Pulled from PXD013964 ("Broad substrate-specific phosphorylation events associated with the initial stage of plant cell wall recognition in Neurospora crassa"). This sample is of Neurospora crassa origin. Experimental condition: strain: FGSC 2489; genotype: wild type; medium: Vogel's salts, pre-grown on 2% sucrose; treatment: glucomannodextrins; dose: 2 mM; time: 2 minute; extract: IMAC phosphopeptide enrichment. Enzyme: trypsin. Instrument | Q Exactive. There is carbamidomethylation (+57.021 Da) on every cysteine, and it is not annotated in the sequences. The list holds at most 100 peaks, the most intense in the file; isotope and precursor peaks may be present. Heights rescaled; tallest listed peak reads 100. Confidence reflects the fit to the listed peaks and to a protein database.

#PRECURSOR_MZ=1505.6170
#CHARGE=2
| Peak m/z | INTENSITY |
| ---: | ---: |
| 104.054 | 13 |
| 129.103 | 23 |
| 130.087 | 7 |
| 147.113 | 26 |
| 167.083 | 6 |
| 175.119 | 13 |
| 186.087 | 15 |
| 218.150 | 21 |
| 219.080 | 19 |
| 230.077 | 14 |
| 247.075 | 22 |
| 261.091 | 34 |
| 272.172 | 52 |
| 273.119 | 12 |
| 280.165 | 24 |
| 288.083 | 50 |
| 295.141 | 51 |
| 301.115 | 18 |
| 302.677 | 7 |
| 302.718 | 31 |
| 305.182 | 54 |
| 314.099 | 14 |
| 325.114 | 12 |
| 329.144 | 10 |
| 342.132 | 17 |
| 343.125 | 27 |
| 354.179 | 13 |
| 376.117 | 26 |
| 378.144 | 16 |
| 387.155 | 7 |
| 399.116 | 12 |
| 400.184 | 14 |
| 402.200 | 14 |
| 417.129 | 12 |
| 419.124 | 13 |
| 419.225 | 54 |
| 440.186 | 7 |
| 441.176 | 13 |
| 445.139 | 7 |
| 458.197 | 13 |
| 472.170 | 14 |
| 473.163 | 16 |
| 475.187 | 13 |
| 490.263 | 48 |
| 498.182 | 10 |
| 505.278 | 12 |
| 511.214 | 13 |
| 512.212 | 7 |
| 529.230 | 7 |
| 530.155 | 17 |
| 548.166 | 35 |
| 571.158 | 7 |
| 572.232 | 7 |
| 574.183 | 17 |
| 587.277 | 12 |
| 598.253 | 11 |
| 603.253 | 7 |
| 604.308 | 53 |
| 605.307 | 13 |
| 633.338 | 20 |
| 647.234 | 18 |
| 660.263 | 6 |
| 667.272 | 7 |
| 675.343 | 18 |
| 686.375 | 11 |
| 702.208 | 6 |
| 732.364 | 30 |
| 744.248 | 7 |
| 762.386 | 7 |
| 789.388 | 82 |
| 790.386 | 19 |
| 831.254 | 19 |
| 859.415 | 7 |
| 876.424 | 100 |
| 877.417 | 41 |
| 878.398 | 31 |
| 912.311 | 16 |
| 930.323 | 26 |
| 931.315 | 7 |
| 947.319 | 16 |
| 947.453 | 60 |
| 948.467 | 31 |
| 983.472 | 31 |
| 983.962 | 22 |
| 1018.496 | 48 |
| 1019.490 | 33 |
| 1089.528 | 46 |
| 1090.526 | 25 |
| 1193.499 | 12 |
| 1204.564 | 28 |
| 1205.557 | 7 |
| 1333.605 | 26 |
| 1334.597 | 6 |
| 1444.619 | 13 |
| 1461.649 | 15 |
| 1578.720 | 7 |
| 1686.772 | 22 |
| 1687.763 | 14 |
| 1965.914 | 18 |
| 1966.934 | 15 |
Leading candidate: GDDMEVDNAPLS[Phospho]PQQEDAAASGGANANSAK (99%)
Modifications: phosphorylation on S12; Calculated monoisotopic mass: 3009.2295 Da; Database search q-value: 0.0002; Observed mass: 3009.219 Da; Residues whose order the peaks leave open: G1-D3, D7-S12, P13-Q14
Fragment ions: {"104.054": "imm. M", "129.103": "y1-H2O", "130.087": "y1-NH3", "147.113": "y1", "186.087": "int NA", "218.150": "y2", "219.080": "int DM-CO", "230.077": "int DN", "247.075": "int DM", "261.091": "int ME", "273.119": "int ANS", "288.083": "b3", "301.115": "int DNA", "305.182": "y3", "329.144": "int VDN", "354.179": "int PQQ", "376.117": "int DME", "378.144": "int PLS[Phospho]", "400.184": "int VDNA", "402.200": "y4-NH3", "419.124": "b4", "419.225": "y4", "475.187": "int DMEV", "490.263": "y5", "530.155": "b5-H2O", "548.166": "b5", "587.277": "y6-NH3", "603.253": "int PLS[Phospho]PQ", "604.308": "y6", "605.307": "y6 13C", "647.234": "b6", "675.343": "y7", "732.364": "y8", "744.248": "b7-H2O", "789.388": "y9", "790.386": "y9 13C", "876.424": "y10", "878.398": "y19-H3PO4^2", "930.323": "b9-NH3", "947.453": "y11", "983.472": "y21-H3PO4^2", "1018.496": "y12", "1089.528": "y13", "1090.526": "y13 13C", "1204.564": "y14", "1205.557": "y14 13C", "1333.605": "y15", "1334.597": "y15 13C", "1444.619": "y16-NH3", "1461.649": "y16", "1686.772": "y18", "1687.763": "y18 13C", "1965.914": "y21-H3PO4", "1966.934": "y21-H3PO4 13C"}